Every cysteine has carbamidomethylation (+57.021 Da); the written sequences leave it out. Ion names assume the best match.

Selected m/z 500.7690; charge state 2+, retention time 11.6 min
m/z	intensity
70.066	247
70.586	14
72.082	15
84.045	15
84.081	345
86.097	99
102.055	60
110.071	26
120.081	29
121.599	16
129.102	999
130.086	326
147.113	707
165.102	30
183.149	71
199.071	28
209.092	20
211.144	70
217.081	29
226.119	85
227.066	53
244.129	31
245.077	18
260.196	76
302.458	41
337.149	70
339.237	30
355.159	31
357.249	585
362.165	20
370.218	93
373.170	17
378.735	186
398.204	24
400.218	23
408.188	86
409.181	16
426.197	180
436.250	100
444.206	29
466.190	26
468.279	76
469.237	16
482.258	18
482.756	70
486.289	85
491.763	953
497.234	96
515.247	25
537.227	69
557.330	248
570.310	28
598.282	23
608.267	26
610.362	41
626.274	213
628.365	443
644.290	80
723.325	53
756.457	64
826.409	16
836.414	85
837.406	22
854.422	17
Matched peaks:
147.113,y1 +K
260.196,y2 +L
357.249,y3 +P
486.289,y4 +E
557.330,y5 +A
628.365,y6 +A
756.457,y7 +K
378.735,y7++
436.250,y8++ +D
245.077,b2 +ED
373.170,b3 +K
444.206,b4 +A
515.247,b5 +A
644.290,b6 +E
854.422,b8 +PL
129.102,y1-H2O
130.086,y1-NH3
339.237,y3-H2O
468.279,y4-H2O
610.362,y6-H2O
370.218,y7-NH3++
227.066,b2-H2O
355.159,b3-H2O
426.197,b4-H2O
497.234,b5-H2O
626.274,b6-H2O
723.325,b7-H2O
362.165,b7-H2O++
836.414,b8-H2O
837.406,b8-NH3
102.055,a1
217.081,a2
491.763,prec-H2O++
183.149,internal PL-CO
211.144,internal PL
244.129,internal DK
400.218,internal KAAE
70.066,Imm-P
84.045,Imm-E-H2O
84.081,Imm-K-NH3
86.097,Imm-L/I
Top hit: EDKAAEPLK
Probability: 99%
Also possible: none
Modified residues: none
Mass error: -0.2 ppm
Share of listed intensity explained: 90%
Bonds covered: 8 of 8
Observed mass: 999.523 Da
Order not fixed by the main ion series: none

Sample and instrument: The analysed material came from Nasonia vitripennis. Proteins were cut into peptides with trypsin. Instrument of acquisition: Q Exactive HF.